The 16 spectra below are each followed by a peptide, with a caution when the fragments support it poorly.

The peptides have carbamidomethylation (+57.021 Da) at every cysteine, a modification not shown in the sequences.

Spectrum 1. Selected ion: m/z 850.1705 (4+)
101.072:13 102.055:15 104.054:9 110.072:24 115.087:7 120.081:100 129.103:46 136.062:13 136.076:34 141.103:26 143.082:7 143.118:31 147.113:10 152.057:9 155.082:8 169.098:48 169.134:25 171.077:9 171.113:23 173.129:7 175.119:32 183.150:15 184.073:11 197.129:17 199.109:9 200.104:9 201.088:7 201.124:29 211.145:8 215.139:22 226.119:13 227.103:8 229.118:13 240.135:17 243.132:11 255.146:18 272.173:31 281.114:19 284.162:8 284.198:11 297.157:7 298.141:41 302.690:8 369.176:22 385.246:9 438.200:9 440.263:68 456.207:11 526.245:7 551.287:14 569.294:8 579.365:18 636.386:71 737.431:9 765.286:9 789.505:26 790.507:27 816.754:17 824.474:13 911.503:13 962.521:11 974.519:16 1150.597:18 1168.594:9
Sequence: GIITDDAFDSITSLLPAEASLS[Phospho]STSSTPVPAPR picked at isotope +1 (long shot); GIITDDAFDS[Phospho]ITSLLPAEASLSSTSSTPVPAPR picked at isotope +1 (long shot); GIITDDAFDSITSLLPAEASLSS[Phospho]TSSTPVPAPR picked at isotope +1 (long shot); GIITDDAFDSITS[Phospho]LLPAEASLSSTSSTPVPAPR picked at isotope +1 (long shot)
These differ only in where the modification sits.
Peak annotations (first sequence): 102.055 is imm(E) | 120.081 is imm(F) | 143.118 is a2 | 171.113 is b2 | 175.119 is y1 | 255.146 is y2-NH3 | 272.173 is y2 | 284.198 is b3 | 298.141 is int. PAE | 369.176 is int. PAEA | 385.246 is b4 | 440.263 is y4 | 456.207 is int. PAEAS | 569.294 is int. PAEASL | 636.386 is y6 | 737.431 is y7 | 824.474 is y8 | 911.503 is y9 | 1168.594 is y12-H3PO4

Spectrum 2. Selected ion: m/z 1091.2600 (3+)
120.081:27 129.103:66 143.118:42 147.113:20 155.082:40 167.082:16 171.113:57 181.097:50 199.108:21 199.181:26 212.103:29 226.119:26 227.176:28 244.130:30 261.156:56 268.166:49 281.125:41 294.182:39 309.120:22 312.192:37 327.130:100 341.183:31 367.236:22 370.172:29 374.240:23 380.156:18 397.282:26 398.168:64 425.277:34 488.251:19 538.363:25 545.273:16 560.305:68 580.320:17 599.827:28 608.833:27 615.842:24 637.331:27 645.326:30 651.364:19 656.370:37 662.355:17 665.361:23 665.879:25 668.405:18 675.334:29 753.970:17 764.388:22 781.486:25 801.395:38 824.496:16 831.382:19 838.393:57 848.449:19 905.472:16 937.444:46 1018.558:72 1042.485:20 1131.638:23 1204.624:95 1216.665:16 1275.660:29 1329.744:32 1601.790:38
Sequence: AVSTFGVDKLPTLILLPGGDAPGIVYDGEINK picked at isotope +2 (near certain)
Molecular formula: C150H241N35O46
Explained intensity: 76%
Bonds covered: 15 of 31
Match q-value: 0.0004
Peak annotations: 120.081 is imm(F) | 129.103 is y1-H2O | 143.118 is a2 | 147.113 is y1 | 155.082 is int. PG | 171.113 is b2 | 181.097 is int. PT-H2O | 199.108 is int. PT | 199.181 is int. LI-CO | 212.103 is int. PGG | 226.119 is int. APG | 227.176 is int. LI | 244.130 is y2-NH3 | 261.156 is y2 | 268.166 is int. LPG | 294.182 is int. LPT-H2O | 312.192 is int. LPT | 327.130 is int. PGGD | 341.183 is b4-H2O | 367.236 is int. PGIV | 374.240 is y3 | 398.168 is int. PGGDA | 425.277 is int. LPTL | 488.251 is b5-H2O | 538.363 is int. PTLIL | 545.273 is b6-H2O | 560.305 is y5 | 599.827 is b12-H2O++ | 608.833 is b12++ | 645.326 is int. PGIVYD | 656.370 is b13-H2O++ | 662.355 is b7 | 675.334 is y6 | 801.395 is y16++ | 838.393 is y7 | 905.472 is b9 | 1018.558 is b10 | 1204.624 is y11 | 1216.665 is b12 | 1275.660 is y12 | 1329.744 is b13 | 1601.790 is y16

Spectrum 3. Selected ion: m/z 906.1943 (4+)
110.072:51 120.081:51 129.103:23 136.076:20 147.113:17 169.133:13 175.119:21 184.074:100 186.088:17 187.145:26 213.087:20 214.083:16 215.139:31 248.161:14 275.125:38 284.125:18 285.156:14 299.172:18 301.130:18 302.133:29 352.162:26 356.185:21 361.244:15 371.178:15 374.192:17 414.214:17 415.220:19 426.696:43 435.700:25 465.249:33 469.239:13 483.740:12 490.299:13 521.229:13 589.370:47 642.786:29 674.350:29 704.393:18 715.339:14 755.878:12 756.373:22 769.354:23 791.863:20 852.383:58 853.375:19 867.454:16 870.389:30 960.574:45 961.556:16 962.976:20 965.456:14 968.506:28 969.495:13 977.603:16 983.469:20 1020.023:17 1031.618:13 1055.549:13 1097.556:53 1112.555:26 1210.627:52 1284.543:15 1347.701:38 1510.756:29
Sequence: HHVM[Oxidation]TFTIEDGLN[Deamidated]ALSDVIYHLETYDVTTIR picked at isotope +1 (toss-up); HHVM[Oxidation]TFTIEDGLNALSDVIYHLETYDVTTIR picked at isotope +2 (long shot)
A deamidated peptide is hard to tell from a heavier isotope of the unmodified one.
Peak annotations (first sequence): 110.072 is imm(H) | 120.081 is imm(F) | 136.076 is imm(Y) | 175.119 is y1 | 187.145 is int. TI-CO | 215.139 is int. TI | 275.125 is b2 | 284.125 is int. SDV-H2O | 301.130 is int. YH | 302.133 is int. SDV | 356.185 is b3-H2O | 374.192 is b3 | 414.214 is int. IYH | 415.220 is int. LSDV | 426.696 is b7-H2O++ | 435.700 is b7++ | 490.299 is y4 | 521.229 is b4 | 589.370 is y5 | 642.786 is b11++ | 674.350 is y11++ | 704.393 is y6 | 755.878 is y12++ | 756.373 is y12++ isotope | 769.354 is b6 | 852.383 is b7-H2O | 867.454 is y7 | 870.389 is b7 | 962.976 is y16++ | 965.456 is b8-H2O | 968.506 is y8 | 983.469 is b8 | 1097.556 is y9 | 1112.555 is y19++ | 1210.627 is y10 | 1284.543 is b11 | 1347.701 is y11 | 1510.756 is y12

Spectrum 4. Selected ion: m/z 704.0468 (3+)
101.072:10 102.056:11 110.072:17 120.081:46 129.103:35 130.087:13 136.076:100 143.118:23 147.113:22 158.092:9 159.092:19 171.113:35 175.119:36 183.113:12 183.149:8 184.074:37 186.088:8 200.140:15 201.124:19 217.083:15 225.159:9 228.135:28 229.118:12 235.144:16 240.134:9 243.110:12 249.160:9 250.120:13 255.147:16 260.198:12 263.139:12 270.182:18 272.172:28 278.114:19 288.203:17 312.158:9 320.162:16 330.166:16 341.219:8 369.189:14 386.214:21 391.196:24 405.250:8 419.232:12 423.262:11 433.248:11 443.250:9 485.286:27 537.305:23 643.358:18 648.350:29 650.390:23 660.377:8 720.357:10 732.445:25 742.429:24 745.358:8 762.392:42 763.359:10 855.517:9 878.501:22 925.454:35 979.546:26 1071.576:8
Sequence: KQWSLVISELYNYVNPR picked at isotope +1 (near certain)
Molecular formula: C98H149N25O27
Explained intensity: 56%
Bonds covered: 11 of 16
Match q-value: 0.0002
Peak annotations: 101.072 is imm(Q) | 102.056 is imm(E) | 120.081 is b2-H2O++ | 136.076 is imm(Y) | 158.092 is y1-NH3 | 159.092 is imm(W) | 175.119 is y1 | 183.113 is int. SL-H2O | 201.124 is int. SL | 217.083 is int. SE | 235.144 is int. YV-CO | 240.134 is b2-NH3 | 250.120 is int. YN-CO | 255.147 is y2-NH3 | 263.139 is int. YV | 272.172 is y2 | 278.114 is int. YN | 312.158 is int. ISE-H2O | 330.166 is int. ISE | 369.189 is y3-NH3 | 386.214 is y3 | 391.196 is int. LYN | 443.250 is int. ISEL | 485.286 is y4 | 643.358 is b5 | 648.350 is y5 | 742.429 is b6 | 745.358 is y6-NH3 | 762.392 is y6 | 855.517 is b7 | 925.454 is y7 | 1071.576 is b9

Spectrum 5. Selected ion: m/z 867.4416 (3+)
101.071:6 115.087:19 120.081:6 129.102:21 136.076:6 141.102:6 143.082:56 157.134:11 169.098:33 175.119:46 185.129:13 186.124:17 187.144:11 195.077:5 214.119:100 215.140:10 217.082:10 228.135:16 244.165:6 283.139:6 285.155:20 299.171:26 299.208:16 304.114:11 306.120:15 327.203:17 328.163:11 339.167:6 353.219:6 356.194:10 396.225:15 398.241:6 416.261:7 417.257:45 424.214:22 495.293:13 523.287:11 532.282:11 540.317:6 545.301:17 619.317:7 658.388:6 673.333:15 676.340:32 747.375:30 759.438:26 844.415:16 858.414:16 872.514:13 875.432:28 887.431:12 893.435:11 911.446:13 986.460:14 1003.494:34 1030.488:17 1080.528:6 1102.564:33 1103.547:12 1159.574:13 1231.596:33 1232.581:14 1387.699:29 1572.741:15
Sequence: AAALNVASESLGQGVEVQQAGSDGGKR picked at isotope +1 (very likely); AAALNVASESLGQ[Deamidated]GVEVQQAGSDGGKR (long shot)
A deamidated peptide is hard to tell from a heavier isotope of the unmodified one.
Molecular formula: C106H179N35O41
Explained intensity: 67%
Bonds covered: 15 of 26
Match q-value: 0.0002
Peak annotations (first sequence): 101.071 is imm(Q) | 115.087 is a2 | 143.082 is b2 | 157.134 is int. AL-CO | 175.119 is y1 | 185.129 is int. AL | 186.124 is a3 | 214.119 is b3 | 217.082 is int. SE | 228.135 is int. LN | 285.155 is int. NVA | 299.171 is int. ALN | 299.208 is a4 | 304.114 is int. SES | 327.203 is b4 | 328.163 is int. QQA | 356.194 is int. VQQ | 398.241 is int. ALNV | 417.257 is y4 | 424.214 is b5-NH3 | 523.287 is b6-NH3 | 532.282 is y5 | 540.317 is b6 | 619.317 is y6 | 676.340 is y7 | 747.375 is y8 | 858.414 is y9-NH3 | 875.432 is y9 | 986.460 is y10-NH3 | 1003.494 is y10 | 1102.564 is y11 | 1231.596 is y12 | 1387.699 is y14

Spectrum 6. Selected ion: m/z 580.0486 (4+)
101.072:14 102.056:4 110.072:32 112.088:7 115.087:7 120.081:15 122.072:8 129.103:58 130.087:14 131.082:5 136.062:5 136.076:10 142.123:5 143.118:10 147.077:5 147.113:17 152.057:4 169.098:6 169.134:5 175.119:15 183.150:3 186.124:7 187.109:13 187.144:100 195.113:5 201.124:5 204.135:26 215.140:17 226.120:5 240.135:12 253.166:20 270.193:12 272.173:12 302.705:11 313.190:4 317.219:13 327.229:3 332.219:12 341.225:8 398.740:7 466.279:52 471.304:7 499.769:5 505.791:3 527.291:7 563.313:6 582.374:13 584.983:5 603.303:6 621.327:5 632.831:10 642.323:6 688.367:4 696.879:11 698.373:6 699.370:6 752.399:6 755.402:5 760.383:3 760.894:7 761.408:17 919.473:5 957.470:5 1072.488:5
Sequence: IRPSKVDS[Phospho]DLDSIRSTPPPR picked at isotope +1 (toss-up); IRPSKVDSDLDSIRST[Phospho]PPPR picked at isotope +1 (long shot); IRPSKVDSDLDS[Phospho]IRSTPPPR picked at isotope +1 (long shot); IRPSKVDSDLDSIRS[Phospho]TPPPR picked at isotope +1 (long shot)
These differ only in where the modification sits.
Peak annotations (first sequence): 112.088 is imm(R-NH3) | 175.119 is y1 | 253.166 is b2-NH3 | 270.193 is b2 | 272.173 is y2 | 313.190 is int. PSK | 332.219 is b6-H2O++ | 341.225 is b6++ | 398.740 is b7++ | 466.279 is y4 | 505.791 is y9++ | 582.374 is b5

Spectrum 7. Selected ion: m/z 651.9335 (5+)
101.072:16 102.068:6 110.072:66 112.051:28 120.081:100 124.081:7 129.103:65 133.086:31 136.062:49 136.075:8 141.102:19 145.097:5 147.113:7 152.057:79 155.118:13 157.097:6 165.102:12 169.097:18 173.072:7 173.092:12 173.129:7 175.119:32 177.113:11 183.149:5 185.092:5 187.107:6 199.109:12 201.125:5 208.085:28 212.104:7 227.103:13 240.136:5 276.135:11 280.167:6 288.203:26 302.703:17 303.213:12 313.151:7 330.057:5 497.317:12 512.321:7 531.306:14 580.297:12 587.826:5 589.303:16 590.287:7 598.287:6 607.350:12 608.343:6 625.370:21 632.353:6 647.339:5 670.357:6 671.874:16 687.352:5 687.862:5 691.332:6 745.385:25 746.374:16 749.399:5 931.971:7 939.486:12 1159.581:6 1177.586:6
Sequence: KLAPNTPPSLFQPAPSHIT[Phospho]PPHTPTEDRK picked at isotope +1 (toss-up); KLAPNTPPSLFQPAPSHITPPHT[Phospho]PTEDRK picked at isotope +1 (long shot); KLAPNTPPSLFQPAPS[Phospho]HITPPHTPTEDRK picked at isotope +1 (long shot)
These differ only in where the modification sits.
Peak annotations (first sequence): 101.072 is imm(Q) | 110.072 is imm(H) | 120.081 is imm(F) | 129.103 is y1-H2O | 147.113 is y1 | 303.213 is y2 | 313.151 is int. PNT | 580.297 is y10-H2O++ | 589.303 is y10++ | 598.287 is y15+++ | 607.350 is b6-H2O | 608.343 is b6-NH3 | 625.370 is b6 | 670.357 is int. PPSLFQ | 687.352 is y12-H3PO4++ | 687.862 is b13-NH3++ | 745.385 is y6 | 931.971 is y17-H3PO4++ | 1159.581 is y10-H2O | 1177.586 is y10

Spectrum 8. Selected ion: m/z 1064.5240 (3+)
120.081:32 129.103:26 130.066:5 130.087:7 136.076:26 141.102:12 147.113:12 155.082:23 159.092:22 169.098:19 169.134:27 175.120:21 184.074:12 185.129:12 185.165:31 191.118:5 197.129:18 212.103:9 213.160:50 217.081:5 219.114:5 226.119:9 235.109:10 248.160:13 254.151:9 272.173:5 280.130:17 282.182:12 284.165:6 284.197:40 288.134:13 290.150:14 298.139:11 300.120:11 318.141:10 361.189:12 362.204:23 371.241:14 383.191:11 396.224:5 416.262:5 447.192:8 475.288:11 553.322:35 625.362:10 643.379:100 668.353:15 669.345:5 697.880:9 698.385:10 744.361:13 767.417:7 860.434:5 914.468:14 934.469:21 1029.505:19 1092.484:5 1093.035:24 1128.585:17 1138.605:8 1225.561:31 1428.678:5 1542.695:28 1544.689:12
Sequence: IVAFSETWAPGYPGWCWARPVDPALNTK picked at isotope +2 (very likely)
Molecular formula: C150H213N37O39S
Explained intensity: 61%
Bonds covered: 9 of 27
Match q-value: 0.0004
Peak annotations: 120.081 is imm(F) | 129.103 is y1-H2O | 130.087 is y1-NH3 | 136.076 is imm(Y) | 141.102 is int. AP-CO | 147.113 is y1 | 155.082 is int. PG | 159.092 is imm(W) | 169.098 is int. AP | 169.134 is int. PV-CO | 185.129 is int. AL | 185.165 is a2 | 191.118 is int. AF-CO | 197.129 is int. PV | 213.160 is b2 | 217.081 is int. SE | 219.114 is int. AF | 226.119 is int. APG | 235.109 is int. FS | 248.160 is y2 | 282.182 is int. PAL | 284.197 is b3 | 288.134 is int. TW | 362.204 is y3 | 383.191 is int. VDPA | 396.224 is int. PALN | 475.288 is y4 | 625.362 is y6-H2O | 643.379 is y6 | 934.469 is b8 | 1093.035 is y19++

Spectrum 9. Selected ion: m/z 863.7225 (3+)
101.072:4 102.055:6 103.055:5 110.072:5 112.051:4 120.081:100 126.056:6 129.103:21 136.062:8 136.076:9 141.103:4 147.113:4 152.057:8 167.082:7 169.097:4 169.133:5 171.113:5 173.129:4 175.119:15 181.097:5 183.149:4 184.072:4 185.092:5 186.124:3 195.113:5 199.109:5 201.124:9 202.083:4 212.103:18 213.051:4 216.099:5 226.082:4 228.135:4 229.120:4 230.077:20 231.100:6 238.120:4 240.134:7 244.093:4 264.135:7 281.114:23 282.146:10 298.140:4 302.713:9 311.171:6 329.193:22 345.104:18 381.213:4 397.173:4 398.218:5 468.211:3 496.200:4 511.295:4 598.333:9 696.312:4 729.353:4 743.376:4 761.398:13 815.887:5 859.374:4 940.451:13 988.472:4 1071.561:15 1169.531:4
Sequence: NDDLSMPTTVENTPNVYSLS[Phospho]PGR picked at isotope +2 (very likely)
Molecular formula: C105H168N29O43PS
Explained intensity: 30%
Bonds covered: 7 of 22
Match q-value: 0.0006
Peak annotations: 102.055 is imm(E) | 136.076 is imm(Y) | 175.119 is y1 | 202.083 is a2 | 213.051 is b2-NH3 | 230.077 is b2 | 311.171 is int. PNV | 329.193 is y3 | 345.104 is b3 | 398.218 is y4-H3PO4 | 511.295 is y5-H3PO4 | 598.333 is y6-H3PO4 | 696.312 is y6 | 761.398 is y7-H3PO4 | 859.374 is y7 | 1071.561 is y10-H3PO4 | 1169.531 is y10

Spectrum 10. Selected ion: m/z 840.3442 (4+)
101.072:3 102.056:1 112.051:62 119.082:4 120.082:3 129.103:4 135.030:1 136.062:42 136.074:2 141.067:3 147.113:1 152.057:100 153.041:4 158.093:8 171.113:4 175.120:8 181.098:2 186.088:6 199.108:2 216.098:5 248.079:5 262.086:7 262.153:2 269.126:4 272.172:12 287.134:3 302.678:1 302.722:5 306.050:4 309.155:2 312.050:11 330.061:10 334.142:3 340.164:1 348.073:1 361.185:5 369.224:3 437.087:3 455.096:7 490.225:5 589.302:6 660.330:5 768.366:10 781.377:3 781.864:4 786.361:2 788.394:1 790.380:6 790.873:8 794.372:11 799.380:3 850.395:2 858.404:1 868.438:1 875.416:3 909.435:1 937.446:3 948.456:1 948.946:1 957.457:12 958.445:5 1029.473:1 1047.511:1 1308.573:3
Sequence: NATATNDNDDS[Phospho]DEPTQPGRDDATSQAVEGER picked at isotope +2 (toss-up); NATAT[Phospho]NDNDDSDEPTQPGRDDATSQAVEGER picked at isotope +2 (long shot); NAT[Phospho]ATNDNDDSDEPTQPGRDDATSQAVEGER picked at isotope +2 (long shot)
These differ only in where the modification sits.
Peak annotations (first sequence): 101.072 is imm(Q) | 102.056 is imm(E) | 158.093 is a2 | 175.120 is y1 | 181.098 is y3++ | 186.088 is b2 | 269.126 is b3-H2O | 287.134 is b3 | 340.164 is b4-H2O | 361.185 is y3 | 490.225 is y4 | 589.302 is y5 | 660.330 is y6 | 788.394 is y7 | 794.372 is y15++ | 858.404 is y16++ | 875.416 is y8 | 948.456 is y18-H2O++ | 948.946 is y18-NH3++ | 957.457 is y18++ | 1047.511 is y10

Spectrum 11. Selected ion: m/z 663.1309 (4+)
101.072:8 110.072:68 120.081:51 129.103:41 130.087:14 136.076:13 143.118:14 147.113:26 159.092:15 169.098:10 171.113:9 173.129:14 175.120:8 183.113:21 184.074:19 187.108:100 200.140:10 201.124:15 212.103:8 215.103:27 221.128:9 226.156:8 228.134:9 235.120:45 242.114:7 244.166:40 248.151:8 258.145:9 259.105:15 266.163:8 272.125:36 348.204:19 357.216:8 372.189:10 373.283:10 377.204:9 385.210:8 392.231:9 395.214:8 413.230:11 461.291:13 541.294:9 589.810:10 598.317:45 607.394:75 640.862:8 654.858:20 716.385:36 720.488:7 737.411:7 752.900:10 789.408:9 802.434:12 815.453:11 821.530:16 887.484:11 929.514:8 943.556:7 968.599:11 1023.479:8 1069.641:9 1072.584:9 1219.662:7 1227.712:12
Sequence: HKFPNLSLSGNIISATFTIPHLLK picked at isotope +1 (near certain)
Molecular formula: C124H198N32O32
Explained intensity: 46%
Bonds covered: 13 of 23
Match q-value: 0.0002
Peak annotations: 110.072 is imm(H) | 120.081 is imm(F) | 129.103 is y1-H2O | 130.087 is y1-NH3 | 147.113 is y1 | 248.151 is b2-H2O | 258.145 is int. LSG | 259.105 is int. SGN | 266.163 is b2 | 348.204 is int. IPH | 357.216 is y9+++ | 372.189 is int. LSGN | 373.283 is y3 | 413.230 is b3 | 461.291 is int. IPHL | 541.294 is b10++ | 589.810 is b11-NH3++ | 598.317 is b11++ | 607.394 is y5 | 654.858 is b12++ | 737.411 is b6 | 821.530 is y7 | 968.599 is y8 | 1069.641 is y9 | 1227.712 is y11

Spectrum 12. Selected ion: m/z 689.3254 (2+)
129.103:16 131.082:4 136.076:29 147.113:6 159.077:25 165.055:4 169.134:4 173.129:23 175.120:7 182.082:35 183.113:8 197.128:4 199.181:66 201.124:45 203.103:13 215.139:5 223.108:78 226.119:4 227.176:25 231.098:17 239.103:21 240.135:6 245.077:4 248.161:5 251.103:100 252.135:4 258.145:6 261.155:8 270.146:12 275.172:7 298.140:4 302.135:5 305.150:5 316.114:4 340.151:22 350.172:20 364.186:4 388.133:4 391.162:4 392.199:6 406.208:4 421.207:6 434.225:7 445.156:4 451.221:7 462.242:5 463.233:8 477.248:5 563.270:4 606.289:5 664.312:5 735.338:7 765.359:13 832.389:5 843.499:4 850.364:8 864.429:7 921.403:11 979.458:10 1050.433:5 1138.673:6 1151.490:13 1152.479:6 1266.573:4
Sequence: IITEADEE[Methyl]AMNK (likely); IITEADE[Methyl]EAMNK (long shot)
These differ only in where the modification sits.
Peak annotations (first sequence): 129.103 is y1-H2O | 147.113 is y1 | 199.181 is a2 | 227.176 is b2 | 261.155 is y2 | 302.135 is int. TEA | 316.114 is int. EAD | 388.133 is int. DEE[Methyl] | 392.199 is y3 | 445.156 is int. EADE | 463.233 is y4 | 606.289 is y5 | 735.338 is y6 | 850.364 is y7 | 921.403 is y8 | 1050.433 is y9 | 1151.490 is y10

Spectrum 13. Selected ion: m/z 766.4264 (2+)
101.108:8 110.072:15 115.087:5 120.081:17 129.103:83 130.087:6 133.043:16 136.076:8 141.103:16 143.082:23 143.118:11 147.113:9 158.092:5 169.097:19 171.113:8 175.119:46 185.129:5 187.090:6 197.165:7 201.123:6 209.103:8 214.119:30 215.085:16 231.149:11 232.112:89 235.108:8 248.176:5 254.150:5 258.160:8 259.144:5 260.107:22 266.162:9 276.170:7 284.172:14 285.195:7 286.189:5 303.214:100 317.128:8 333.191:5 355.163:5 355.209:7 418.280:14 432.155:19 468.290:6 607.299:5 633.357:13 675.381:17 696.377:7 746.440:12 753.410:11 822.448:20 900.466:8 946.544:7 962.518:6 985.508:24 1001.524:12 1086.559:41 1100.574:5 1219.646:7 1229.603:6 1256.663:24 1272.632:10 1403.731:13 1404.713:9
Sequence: AAAVDSASIISQSLAK (very likely)
Molecular formula: C65H114N18O24
Error: +8.4 ppm
Explained intensity: 20%
Bonds covered: 6 of 15
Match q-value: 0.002
Peak annotations: 101.108 is imm(K) | 115.087 is a2 | 129.103 is y1-H2O | 130.087 is y1-NH3 | 143.082 is b2 | 147.113 is y1 | 201.123 is y2-NH3 | 214.119 is b3 | 633.357 is y6 | 746.440 is y7 | 1219.646 is y12

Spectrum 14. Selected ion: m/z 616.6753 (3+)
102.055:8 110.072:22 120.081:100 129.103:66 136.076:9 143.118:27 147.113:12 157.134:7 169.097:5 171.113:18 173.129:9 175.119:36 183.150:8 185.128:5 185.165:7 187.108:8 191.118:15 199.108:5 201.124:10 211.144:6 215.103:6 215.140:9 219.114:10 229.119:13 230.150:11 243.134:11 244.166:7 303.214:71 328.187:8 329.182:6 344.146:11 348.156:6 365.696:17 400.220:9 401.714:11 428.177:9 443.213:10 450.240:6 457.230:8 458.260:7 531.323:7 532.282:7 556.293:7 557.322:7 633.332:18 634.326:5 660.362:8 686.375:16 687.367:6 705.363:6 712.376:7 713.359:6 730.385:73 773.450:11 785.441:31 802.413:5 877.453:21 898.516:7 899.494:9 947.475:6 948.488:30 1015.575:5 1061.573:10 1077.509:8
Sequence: TKIDVEVIAFPTNDKR picked at isotope +2 (near certain)
Molecular formula: C82H136N22O26
Explained intensity: 66%
Bonds covered: 11 of 15
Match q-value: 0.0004
Peak annotations: 102.055 is imm(E) | 120.081 is imm(F) | 157.134 is int. IA-CO | 171.113 is int. PT-CO | 175.119 is y1 | 185.128 is int. IA | 187.108 is int. DV-CO | 191.118 is int. AF-CO | 199.108 is int. PT | 201.124 is int. ID-CO | 215.103 is int. DV | 219.114 is int. AF | 229.119 is int. ID | 230.150 is b2 | 303.214 is y2 | 328.187 is int. IDV | 344.146 is int. DVE | 365.696 is y6++ | 428.177 is int. PTND | 443.213 is int. DVEV | 457.230 is int. IDVE | 458.260 is b4 | 532.282 is y4 | 633.332 is y5 | 686.375 is b6 | 712.376 is y6-H2O | 713.359 is y6-NH3 | 730.385 is y6 | 785.441 is b7 | 877.453 is y7 | 898.516 is b8 | 948.488 is y8 | 1061.573 is y9

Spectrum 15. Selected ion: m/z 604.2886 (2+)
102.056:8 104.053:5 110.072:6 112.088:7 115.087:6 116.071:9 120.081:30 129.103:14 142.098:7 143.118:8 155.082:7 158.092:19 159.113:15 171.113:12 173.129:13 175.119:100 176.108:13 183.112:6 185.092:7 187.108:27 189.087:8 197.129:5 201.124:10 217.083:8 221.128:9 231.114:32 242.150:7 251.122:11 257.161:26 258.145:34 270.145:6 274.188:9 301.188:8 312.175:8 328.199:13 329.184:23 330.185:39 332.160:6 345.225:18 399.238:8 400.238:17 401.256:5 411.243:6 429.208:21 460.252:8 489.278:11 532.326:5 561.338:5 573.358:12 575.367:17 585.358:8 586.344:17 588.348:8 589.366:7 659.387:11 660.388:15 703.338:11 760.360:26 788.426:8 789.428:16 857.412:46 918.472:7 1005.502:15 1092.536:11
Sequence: FTTPGNEDAVR picked at isotope +1 (near certain)
Molecular formula: C51H79N15O19
Explained intensity: 45%
Bonds covered: 7 of 10
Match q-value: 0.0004
Peak annotations: 102.056 is imm(E) | 112.088 is imm(R-NH3) | 120.081 is imm(F) | 143.118 is int. AV-CO | 155.082 is int. PG | 158.092 is y1-NH3 | 171.113 is int. AV | 175.119 is y1 | 221.128 is a2 | 231.114 is b2-H2O | 257.161 is y2-NH3 | 274.188 is y2 | 328.199 is y3-NH3 | 332.160 is b3-H2O | 345.225 is y3 | 429.208 is y8++ | 460.252 is y4 | 703.338 is y6 | 760.360 is y7 | 857.412 is y8

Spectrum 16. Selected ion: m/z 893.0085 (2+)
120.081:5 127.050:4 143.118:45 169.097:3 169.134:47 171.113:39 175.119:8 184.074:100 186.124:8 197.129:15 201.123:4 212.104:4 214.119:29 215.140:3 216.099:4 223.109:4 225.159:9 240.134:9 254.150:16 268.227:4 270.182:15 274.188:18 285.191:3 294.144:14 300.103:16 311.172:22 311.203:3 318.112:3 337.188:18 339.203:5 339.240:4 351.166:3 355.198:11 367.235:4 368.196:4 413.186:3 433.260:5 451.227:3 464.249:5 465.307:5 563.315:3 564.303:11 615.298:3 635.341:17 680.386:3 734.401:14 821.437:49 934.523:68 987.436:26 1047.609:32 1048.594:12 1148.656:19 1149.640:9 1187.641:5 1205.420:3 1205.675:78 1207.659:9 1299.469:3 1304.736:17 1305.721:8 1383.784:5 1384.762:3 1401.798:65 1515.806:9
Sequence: GIVNPVGTILSVAMMLR[Methyl] (toss-up)
Peak annotations: 143.118 is a2 | 169.134 is int. PV-CO | 171.113 is b2 | 186.124 is int. VN-CO | 197.129 is int. PV | 201.123 is int. LS | 212.104 is int. NP | 214.119 is int. VN | 215.140 is int. TI | 254.150 is int. PVG | 270.182 is b3 | 285.191 is y2-NH3 | 311.172 is int. VNP | 355.198 is int. PVGT | 368.196 is int. NPVG | 433.260 is y3 | 464.249 is b5-NH3 | 563.315 is b6-NH3 | 564.303 is y4 | 635.341 is y5 | 734.401 is y6 | 821.437 is y7 | 934.523 is y8 | 1047.609 is y9 | 1148.656 is y10 | 1205.675 is y11 | 1304.736 is y12 | 1383.784 is y13-H2O | 1384.762 is y13-NH3 | 1401.798 is y13

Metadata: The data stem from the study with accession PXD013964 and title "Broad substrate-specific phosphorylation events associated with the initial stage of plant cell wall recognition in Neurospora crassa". In terms of species, the sample is from Neurospora crassa. The study asks how Neurospora crassa changes protein phosphorylation in the first minutes after sensing plant cell wall-related sugars. Sucrose-grown wild-type mycelium was starved briefly, then shifted for 2 min to D-galacturonic acid plus L-rhamnose, D-glucose, D-xylose, cellobiose or glucomannodextrins, or kept for 1 h without carbon, with 4 biological replicates. Global proteome and IMAC-enriched phosphoproteome were measured label-free. For digestion, trypsin was used. The measurements were made on Q Exactive.